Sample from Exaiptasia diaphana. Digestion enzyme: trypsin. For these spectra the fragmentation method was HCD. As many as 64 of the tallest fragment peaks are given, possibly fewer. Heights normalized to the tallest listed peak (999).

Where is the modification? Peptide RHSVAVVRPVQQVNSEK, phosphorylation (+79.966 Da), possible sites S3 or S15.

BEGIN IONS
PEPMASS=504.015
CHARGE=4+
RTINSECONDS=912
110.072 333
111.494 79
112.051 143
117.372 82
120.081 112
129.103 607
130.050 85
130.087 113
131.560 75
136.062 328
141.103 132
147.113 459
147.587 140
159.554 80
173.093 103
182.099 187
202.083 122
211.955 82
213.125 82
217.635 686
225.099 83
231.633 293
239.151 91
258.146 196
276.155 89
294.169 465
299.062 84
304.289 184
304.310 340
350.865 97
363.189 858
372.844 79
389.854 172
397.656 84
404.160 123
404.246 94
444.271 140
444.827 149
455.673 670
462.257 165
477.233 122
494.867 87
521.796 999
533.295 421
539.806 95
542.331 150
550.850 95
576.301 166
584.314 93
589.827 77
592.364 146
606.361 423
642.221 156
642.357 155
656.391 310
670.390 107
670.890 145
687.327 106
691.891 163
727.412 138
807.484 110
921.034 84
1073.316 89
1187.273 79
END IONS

With the modification at S3, the peptide reads RHS(+79.97)VAVVRPVQQVNSEK. The evidence from y5 at 576.301, y11++ at 642.357 and y12++ at 691.891 fits S3 and not S15.

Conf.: 99%
Ions assigned:
363.189: y3
129.103: y1-H2O
294.169: b2
147.113: y1
606.361: b11-H3PO4++
533.295: b5-H3PO4
110.072: imm H
231.633: b4-H3PO4++
258.146: y2-H2O
182.099: y3++
576.301: y5
462.257: b4-H3PO4
691.891: y12++
642.357: y11++
542.331: b10-H3PO4++
670.890: b12-H3PO4++ isotope
444.271: b8-H3PO4++
147.587: b2++
727.412: y13++
202.083: int(NS)
477.233: y4
130.087: y1-NH3
670.390: b12-H3PO4++
687.327: y6-NH3
173.093: y3-H2O++
584.314: y10-NH3++
276.155: y2